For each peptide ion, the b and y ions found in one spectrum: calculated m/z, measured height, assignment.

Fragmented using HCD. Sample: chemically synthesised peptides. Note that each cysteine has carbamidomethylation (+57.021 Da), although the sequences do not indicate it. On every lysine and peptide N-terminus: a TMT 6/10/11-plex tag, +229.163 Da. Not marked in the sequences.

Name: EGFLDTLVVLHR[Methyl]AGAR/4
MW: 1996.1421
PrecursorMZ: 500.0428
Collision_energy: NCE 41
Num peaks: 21
175.119 200 y1+
246.156 10 y2+
272.669 20 y5++
303.178 40 y3+
341.199 110 y6++
359.213 150 b1+
374.215 170 y4+
397.741 250 y7++
416.234 529 b2+
447.275 529 y8++
496.809 819 y9++
553.351 270 y10++
563.303 999 b3+
603.875 210 y11++
661.389 160 y12++
676.387 200 b4+
681.390 10 y6+
791.414 500 b5+
876.504 60 b14++
892.461 110 b6+
1005.545 20 b7+

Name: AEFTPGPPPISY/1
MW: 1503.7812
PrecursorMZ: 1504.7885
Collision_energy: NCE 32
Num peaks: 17
301.207 80 b1+
430.250 250 b2+
479.250 50 y4+
576.303 559 y5+
577.318 410 b3+
673.356 999 y6+
678.366 889 b4+
730.377 100 y7+
775.419 50 b5+
827.430 739 y8+
832.440 729 b6+
928.477 90 y9+
929.493 200 b7+
1026.546 80 b8+
1123.599 20 b9+
1236.683 100 b10+
1323.715 90 b11+

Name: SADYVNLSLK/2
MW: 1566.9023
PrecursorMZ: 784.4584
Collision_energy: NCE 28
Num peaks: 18
317.202 150 b1+
376.276 400 y1+
388.239 120 b2+
489.360 150 y2+
503.266 999 b3+
576.392 320 y3+
666.330 180 b4+
689.476 150 y4+
765.398 270 b5+
803.519 340 y5+
879.441 160 b6+
902.587 150 y6+
992.525 190 b7+
1065.651 579 y7+
1079.557 100 b8+
1180.677 80 y8+
1192.641 90 b9+
1251.715 60 y9+

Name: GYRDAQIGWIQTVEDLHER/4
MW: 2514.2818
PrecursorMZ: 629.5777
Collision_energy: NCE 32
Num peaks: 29
175.119 60 y1+
221.114 40 y3++
277.656 30 y4++
304.162 60 y2+
335.169 30 y5++
361.195 20 b4++
399.691 30 y6++
441.220 110 y3+
449.225 60 y7++
460.743 40 b6++
499.749 30 y8++
517.285 70 b7++
545.796 370 b8++
554.305 170 y4+
563.778 10 y9++
638.835 999 b9++
669.331 180 y5+
695.377 609 b10++
721.383 10 b4+
759.407 270 b11++
792.420 10 b5+
798.374 400 y6+
809.931 140 b12++
859.465 20 b13++
897.442 140 y7+
981.500 30 b15++
998.490 190 y8+
1090.584 20 b8+
1126.549 40 y9+

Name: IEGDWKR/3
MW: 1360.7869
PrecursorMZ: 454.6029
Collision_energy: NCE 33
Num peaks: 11
175.119 180 y1+
266.692 10 y2++
343.254 50 b1+
359.732 999 y3++
417.245 10 y4++
445.756 130 y5++
472.297 70 b2+
510.277 30 y6++
529.318 30 b3+
594.345 150 b6++
644.345 390 b4+

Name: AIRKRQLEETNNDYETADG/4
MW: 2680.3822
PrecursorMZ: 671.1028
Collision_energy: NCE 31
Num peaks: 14
191.066 140 y2+
262.103 30 y3+
363.151 10 y4+
485.317 10 b8+++
600.028 40 b11+++
638.042 100 b12+++
676.385 999 b13+++
727.472 10 b8++
730.739 120 b14+++
773.753 240 b15+++
807.436 30 b16+++
956.560 10 b12++
1014.074 110 b13++
1095.605 20 b14++

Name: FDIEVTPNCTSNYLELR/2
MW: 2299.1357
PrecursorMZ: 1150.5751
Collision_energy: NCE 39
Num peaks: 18
175.119 190 y1+
288.203 240 y2+
377.239 150 b1+
417.246 40 y3+
492.266 999 b2+
530.330 30 y4+
605.350 210 b3+
693.393 40 y5+
734.392 599 b4+
833.461 290 b5+
894.468 30 y7+
934.508 270 b6+
995.516 40 y8+
1155.546 50 y9+
1366.642 240 y11+
1467.690 90 y12+
1566.758 80 y13+
1695.801 50 y14+

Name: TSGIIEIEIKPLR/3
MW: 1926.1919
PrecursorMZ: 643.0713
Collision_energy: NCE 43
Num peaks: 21
175.119 310 y1+
288.203 999 y2+
331.218 20 b1+
385.256 50 y3+
418.250 10 b2+
428.303 30 y5++
475.271 70 b3+
549.366 40 y7++
588.355 120 b4+
701.440 50 b5+
742.514 20 y4+
771.979 20 b10++
798.998 10 y12++
830.482 70 b6+
855.598 20 y5+
943.566 80 b7+
984.640 20 y6+
1072.609 10 b8+
1097.724 20 y7+
1226.767 20 y8+
1339.851 10 y9+

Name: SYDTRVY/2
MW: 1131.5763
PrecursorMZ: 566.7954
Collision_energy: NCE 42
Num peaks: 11
182.081 90 y1+
281.150 70 y2+
317.202 180 b1+
426.724 160 b5++
437.251 50 y3+
480.266 180 b2+
538.298 869 y4+
595.292 999 b3+
653.325 40 y5+
696.340 110 b4+
816.389 40 y6+